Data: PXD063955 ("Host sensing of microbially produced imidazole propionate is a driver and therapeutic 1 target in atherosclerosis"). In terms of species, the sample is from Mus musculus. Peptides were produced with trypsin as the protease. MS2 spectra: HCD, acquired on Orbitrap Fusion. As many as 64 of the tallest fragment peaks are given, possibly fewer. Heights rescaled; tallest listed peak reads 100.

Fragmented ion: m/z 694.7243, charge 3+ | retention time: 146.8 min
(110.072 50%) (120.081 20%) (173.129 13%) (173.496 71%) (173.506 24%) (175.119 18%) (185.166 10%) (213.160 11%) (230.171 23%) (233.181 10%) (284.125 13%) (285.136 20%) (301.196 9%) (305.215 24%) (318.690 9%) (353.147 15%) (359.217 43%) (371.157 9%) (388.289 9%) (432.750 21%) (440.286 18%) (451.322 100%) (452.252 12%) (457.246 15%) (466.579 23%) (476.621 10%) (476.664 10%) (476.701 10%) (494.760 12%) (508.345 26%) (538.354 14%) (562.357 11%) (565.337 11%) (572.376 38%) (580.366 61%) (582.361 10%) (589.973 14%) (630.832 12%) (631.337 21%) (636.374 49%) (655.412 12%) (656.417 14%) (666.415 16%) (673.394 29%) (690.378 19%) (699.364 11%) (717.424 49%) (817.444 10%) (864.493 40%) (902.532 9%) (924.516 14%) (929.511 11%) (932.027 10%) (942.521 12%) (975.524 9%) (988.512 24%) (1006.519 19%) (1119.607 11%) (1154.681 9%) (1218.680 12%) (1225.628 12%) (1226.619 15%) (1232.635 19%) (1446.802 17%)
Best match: (tmtpro)-M(ox)IAPEGSLVFHEK(tmtpro) (prob. 99%)
Molecular formula: C82[13C]14H154N18[15N]4O26S; Calculated mass: 2081.1476 Da; Precursor mass error: +1.6 ppm; Intensity explained: 56%; Cleavages seen: 9 of 12; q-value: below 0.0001; Source protein: Phosphatidylinositol transfer protein beta isoform (Pitpnb, P53811); Residues: 74-86; Neutral mass: 2081.151 Da; Order taken from the database: P4-S7
Peak assignments:
(110.072 50%)(imm. H) (120.081 20%)(imm. F) (173.129 13%)(?) (173.496 71%)(?) (173.506 24%)(?) (175.119 18%)(?) (185.166 10%)(LV-CO internal) (213.160 11%)(LV internal) (230.171 23%)(?) (233.181 10%)(?) (284.125 13%)(PEG internal) (285.136 20%)(FH internal) (301.196 9%)(?) (305.215 24%)(cleaved tag) (318.690 9%)(?) (353.147 15%)(?) (359.217 43%)(y3²⁺) (371.157 9%)(PEGS internal) (388.289 9%)(?) (432.750 21%)(y4²⁺) (440.286 18%)(?) (451.322 100%)(y1) (452.252 12%)(b1) (457.246 15%)(?) (466.579 23%)(?) (476.621 10%)(?) (476.664 10%)(?) (476.701 10%)(?) (494.760 12%)(?) (508.345 26%)(?) (538.354 14%)(?) (562.357 11%)(y2-H2O) (565.337 11%)(b2) (572.376 38%)(b3-CH4SO) (580.366 61%)(y2) (582.361 10%)(?) (589.973 14%)(?) (630.832 12%)(?) (631.337 21%)(?) (636.374 49%)(b3) (655.412 12%)(?) (656.417 14%)(?) (666.415 16%)(?) (673.394 29%)(parent-CH4SO³⁺) (690.378 19%)(?) (699.364 11%)(?) (717.424 49%)(y3) (817.444 10%)(?) (864.493 40%)(y4) (902.532 9%)(?) (924.516 14%)(?) (929.511 11%)(?) (932.027 10%)(?) (942.521 12%)(b7-CH4SO) (975.524 9%)(?) (988.512 24%)(b7-H2O) (1006.519 19%)(b7) (1119.607 11%)(b8) (1154.681 9%)(b9-CH4SO) (1218.680 12%)(b9) (1225.628 12%)(?) (1226.619 15%)(?) (1232.635 19%)(?) (1446.802 17%)(y10)